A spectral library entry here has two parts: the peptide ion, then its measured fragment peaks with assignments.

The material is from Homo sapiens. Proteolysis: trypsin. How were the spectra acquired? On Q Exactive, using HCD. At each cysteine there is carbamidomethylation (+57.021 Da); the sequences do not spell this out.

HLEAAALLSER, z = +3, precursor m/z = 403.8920
84.045	13	Imm-E-H2O
84.081	11	?
86.097	100	Imm-L/I
88.040	4	?
101.071	7	?
102.055	5	Imm-E
110.072	16	Imm-H
112.087	4	Imm-R-NH3
115.087	3	?
116.071	3	?
120.081	61	?
127.086	11	?
129.102	20	?
130.086	6	?
136.076	19	?
143.118	10	?
147.113	12	?
157.097	3	?
158.092	7	y1-NH3
169.134	3	?
173.128	9	?
175.119	47	y1
183.113	8	?
186.123	4	?
187.108	5	?
187.144	7	?
195.076	3	?
197.129	4	?
199.180	8	?
200.139	4	?
201.123	8	?
204.134	5	?
212.103	8	?
213.087	3	?
215.138	5	?
223.156	5	a2
233.164	3	?
240.098	4	?
244.166	4	?
251.150	10	b2
260.196	4	?
271.175	5	?
288.203	61	?
322.188	3	?
386.204	3	?
391.193	13	y3
394.227	11	?
401.286	9	?
411.246	3	?
428.262	6	?
436.228	3	?
451.227	4	b4
490.290	3	?
504.276	14	y4
522.265	7	b5
548.355	14	?
551.254	4	?
564.314	3	?
580.266	4	?
593.295	7	b6
617.359	3	y5
660.395	5	?
677.393	3	?
707.344	4	?
Reliability: 99%

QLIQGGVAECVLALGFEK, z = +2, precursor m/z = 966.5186
133.043	12	Imm-C(cam)
136.075	74	?
143.117	13	int(VA-CO)
147.112	22	y1
159.091	16	?
169.097	12	?
171.112	11	int(VA)
175.119	44	?
181.097	12	?
186.087	13	int(QG)
195.076	10	?
196.144	12	?
197.128	33	?
199.180	10	?
201.123	13	?
213.159	9	int(VL)
214.155	74	a2
216.098	9	?
224.139	27	b2-H2O
225.123	12	b2-NH3
226.119	21	?
233.128	11	?
233.165	20	?
240.134	11	?
242.150	100	b2
244.165	25	?
249.124	9	?
258.144	16	y2-H2O
276.157	12	y2
292.129	11	?
297.156	11	?
310.211	12	?
325.187	14	?
337.222	13	b3-H2O
338.210	16	b3-NH3
355.234	35	b3
361.118	15	int(AEC)
396.185	10	?
423.223	9	y3
448.233	10	?
465.282	9	b4-H2O
480.245	46	y4
523.285	9	b5-NH3
568.337	19	?
573.277	10	?
580.309	10	b6-NH3
593.331	28	y5
664.365	38	y6
718.378	20	?
777.454	26	y7
912.477	14	?
1036.551	16	y9
1049.593	11	?
1050.624	18	?
1051.602	11	?
1144.585	11	?
1165.587	15	y10
1236.626	28	y11
1263.711	10	?
1449.736	26	y14
1467.809	12	?
1468.827	19	?
1560.756	19	y15-NH3
1578.814	9	?
Reliability: 99%